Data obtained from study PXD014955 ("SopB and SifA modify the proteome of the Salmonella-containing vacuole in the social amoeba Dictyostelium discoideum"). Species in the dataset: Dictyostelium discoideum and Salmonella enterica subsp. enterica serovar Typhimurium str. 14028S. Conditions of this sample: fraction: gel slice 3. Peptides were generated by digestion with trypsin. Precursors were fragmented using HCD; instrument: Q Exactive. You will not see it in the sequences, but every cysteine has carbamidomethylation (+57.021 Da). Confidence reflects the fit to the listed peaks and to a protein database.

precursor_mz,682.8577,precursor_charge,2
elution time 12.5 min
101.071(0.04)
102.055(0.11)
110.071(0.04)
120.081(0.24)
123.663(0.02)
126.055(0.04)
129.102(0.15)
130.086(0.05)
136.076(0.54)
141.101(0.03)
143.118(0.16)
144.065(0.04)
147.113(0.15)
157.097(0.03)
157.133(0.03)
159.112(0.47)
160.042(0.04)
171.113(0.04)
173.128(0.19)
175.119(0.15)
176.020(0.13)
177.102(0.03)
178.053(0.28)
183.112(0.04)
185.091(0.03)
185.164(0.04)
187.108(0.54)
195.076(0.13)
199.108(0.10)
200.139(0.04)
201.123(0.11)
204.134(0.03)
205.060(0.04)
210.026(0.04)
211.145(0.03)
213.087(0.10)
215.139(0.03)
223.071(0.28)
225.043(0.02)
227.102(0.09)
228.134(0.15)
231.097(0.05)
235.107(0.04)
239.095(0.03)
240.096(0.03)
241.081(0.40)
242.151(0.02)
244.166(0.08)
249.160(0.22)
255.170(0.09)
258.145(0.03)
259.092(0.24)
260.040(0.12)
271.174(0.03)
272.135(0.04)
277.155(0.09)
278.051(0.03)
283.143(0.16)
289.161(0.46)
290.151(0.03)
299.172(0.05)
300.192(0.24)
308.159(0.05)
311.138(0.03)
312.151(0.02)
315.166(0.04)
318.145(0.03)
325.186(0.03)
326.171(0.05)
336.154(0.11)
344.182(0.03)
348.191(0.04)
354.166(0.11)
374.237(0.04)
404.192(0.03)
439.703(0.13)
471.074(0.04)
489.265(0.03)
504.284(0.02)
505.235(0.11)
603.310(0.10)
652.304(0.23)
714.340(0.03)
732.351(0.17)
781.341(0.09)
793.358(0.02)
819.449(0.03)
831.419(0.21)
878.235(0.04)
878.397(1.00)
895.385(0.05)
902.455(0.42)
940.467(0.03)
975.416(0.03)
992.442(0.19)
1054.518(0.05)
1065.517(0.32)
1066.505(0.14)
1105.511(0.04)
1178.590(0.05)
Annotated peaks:
102.055: Imm-E
129.102: y1-H2O
130.086: y1-NH3
136.076: Imm-Y
147.113: y1
159.112: a2
187.108: b2
300.192: b3
348.191: int(LYA)
374.237: y3
489.265: y4
603.310: y5
714.340: y6-H2O
732.351: y6
831.419: y7
902.455: y8
1065.517: y9
1105.511: b10
1178.590: y10
Proposed peptide: SVLYAVENDNLK
How sure: 0.99
Monoisotopic mass: 1363.6983 Da
Mass error: +1.8 ppm
Intensity explained: 32%
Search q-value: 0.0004
Source protein: RRM domain-containing protein (DDB_G0270156, Q55C97)
Species: Dictyostelium discoideum